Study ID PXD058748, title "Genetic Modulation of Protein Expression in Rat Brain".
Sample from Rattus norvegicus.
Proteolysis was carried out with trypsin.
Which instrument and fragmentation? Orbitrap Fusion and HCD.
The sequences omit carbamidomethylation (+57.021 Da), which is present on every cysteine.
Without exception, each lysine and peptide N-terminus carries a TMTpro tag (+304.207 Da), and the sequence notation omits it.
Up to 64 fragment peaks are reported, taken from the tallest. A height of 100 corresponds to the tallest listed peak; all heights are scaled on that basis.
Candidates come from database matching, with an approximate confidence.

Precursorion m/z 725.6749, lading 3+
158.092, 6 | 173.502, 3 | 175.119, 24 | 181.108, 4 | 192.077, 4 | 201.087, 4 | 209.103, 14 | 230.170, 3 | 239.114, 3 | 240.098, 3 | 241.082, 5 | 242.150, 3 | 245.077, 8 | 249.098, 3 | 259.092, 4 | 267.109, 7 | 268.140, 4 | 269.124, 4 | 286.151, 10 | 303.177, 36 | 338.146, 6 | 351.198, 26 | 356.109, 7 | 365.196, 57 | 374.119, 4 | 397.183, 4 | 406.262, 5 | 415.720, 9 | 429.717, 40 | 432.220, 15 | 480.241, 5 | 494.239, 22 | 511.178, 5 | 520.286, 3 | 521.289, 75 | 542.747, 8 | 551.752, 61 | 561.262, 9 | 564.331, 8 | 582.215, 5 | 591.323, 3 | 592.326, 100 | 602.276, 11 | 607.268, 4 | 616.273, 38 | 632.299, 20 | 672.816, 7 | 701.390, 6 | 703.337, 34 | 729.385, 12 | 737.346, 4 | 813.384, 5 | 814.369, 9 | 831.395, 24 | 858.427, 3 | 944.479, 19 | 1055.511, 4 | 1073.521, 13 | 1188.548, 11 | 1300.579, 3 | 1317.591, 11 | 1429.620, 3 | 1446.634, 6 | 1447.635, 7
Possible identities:
1. TDAHEEDELQAAEEQR [very high]
Modified residues: only the fixed ones
Bonds covered: 15 of 15
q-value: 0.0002
Protein's organism: Rattus norvegicus
Identified fragments:
m/z 592.326: b3
m/z 521.289: b2
m/z 551.752: b7(2+)
m/z 365.196: b4(2+)
m/z 429.717: b5(2+)
m/z 616.273: b8(2+)
m/z 303.177: y2
m/z 703.337: y6
m/z 175.119: y1
m/z 831.395: y7
m/z 494.239: b6(2+)
m/z 632.299: y5
m/z 944.479: y8
m/z 432.220: y3
m/z 209.103: AH internal
m/z 1073.521: y9
m/z 729.385: b4
m/z 1188.548: y10
m/z 1317.591: y11
m/z 286.151: y2-17
m/z 814.369: y7-17
m/z 561.262: y4
m/z 564.331: a3
m/z 245.077: ED internal
m/z 542.747: b7-18(2+)
m/z 267.109: HE internal
m/z 1447.635: y12 isotope
m/z 356.109: EED-18 internal
m/z 672.816: b9(2+)
m/z 701.390: a4
m/z 158.092: y1-17
m/z 1446.634: y12
m/z 338.146: AHE internal
m/z 241.082: EE-18 internal
m/z 813.384: y7-18
m/z 406.262: b1
m/z 511.178: HEED internal
m/z 607.268: b8-18(2+)
m/z 374.119: EED internal
m/z 201.087: AE internal
m/z 1055.511: y9-18
m/z 259.092: EE internal
m/z 181.108: AH-28 internal
m/z 858.427: b5
m/z 239.114: HE-28 internal
m/z 242.150: LQ internal
m/z 249.098: HE-18 internal